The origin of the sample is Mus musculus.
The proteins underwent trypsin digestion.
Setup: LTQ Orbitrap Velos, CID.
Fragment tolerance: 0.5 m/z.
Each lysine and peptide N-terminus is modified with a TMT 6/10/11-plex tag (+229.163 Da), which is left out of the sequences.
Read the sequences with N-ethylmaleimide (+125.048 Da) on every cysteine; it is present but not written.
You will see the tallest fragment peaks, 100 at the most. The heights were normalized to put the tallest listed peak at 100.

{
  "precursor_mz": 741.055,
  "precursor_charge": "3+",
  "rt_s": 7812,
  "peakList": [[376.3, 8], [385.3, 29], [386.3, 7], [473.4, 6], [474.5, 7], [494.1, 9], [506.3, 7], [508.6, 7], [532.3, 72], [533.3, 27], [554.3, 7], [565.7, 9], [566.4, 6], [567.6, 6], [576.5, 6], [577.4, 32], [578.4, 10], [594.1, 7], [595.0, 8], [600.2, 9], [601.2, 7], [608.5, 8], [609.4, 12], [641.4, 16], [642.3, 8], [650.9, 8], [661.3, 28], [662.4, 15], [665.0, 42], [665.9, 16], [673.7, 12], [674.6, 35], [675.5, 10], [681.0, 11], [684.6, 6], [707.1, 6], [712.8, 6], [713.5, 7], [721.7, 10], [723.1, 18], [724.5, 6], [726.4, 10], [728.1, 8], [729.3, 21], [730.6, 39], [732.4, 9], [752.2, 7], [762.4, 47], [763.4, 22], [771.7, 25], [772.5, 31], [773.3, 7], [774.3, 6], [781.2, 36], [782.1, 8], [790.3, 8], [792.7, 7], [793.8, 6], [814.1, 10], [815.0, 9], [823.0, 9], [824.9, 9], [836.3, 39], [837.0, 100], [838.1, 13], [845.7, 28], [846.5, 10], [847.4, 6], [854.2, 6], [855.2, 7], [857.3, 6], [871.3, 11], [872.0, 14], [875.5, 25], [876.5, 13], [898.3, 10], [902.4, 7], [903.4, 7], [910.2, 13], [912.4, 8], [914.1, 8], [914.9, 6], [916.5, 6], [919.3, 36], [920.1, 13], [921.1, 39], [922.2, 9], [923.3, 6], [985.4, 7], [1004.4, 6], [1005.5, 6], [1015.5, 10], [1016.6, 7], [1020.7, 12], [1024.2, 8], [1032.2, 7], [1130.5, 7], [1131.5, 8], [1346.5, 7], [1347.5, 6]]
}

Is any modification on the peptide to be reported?
No, there is none to report.

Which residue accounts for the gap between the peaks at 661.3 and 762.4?
Here the gap is 101.1, a match for threonine (T) with its residue mass of 101.0.

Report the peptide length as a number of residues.
16 residues.

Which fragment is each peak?
y3 (385.3); y4 (532.3); y5 (661.3); y6 (762.4); y7 (875.5); y13++ (823.0); b2 (506.3); b3 (577.4); b5 (902.4); b7 (1130.5); b8++ (609.4); b9++ (673.7); b10++ (730.6); b11++ (781.2); b12++ (845.7); b13++ (919.3); b15++ (1024.2); y13-H2O++ (814.1); b9-H2O++ (665.0); b12-H2O++ (836.3); b13-H2O++ (910.2); y3 isotope (386.3); y4 isotope (533.3); b3 isotope (578.4); y5 isotope (662.4); y6 isotope (763.4); y7 isotope (876.5)

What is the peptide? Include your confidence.
  YIAPCLDSELTEFPLR (confident)

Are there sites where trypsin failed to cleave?
None present.

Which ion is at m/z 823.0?
m/z 823.0 corresponds to y13++, i.e. the last 13 residues (PCLDSELTEFPLR), charge 2+.

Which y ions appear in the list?
y3, y4, y5, y6, y7 and y13.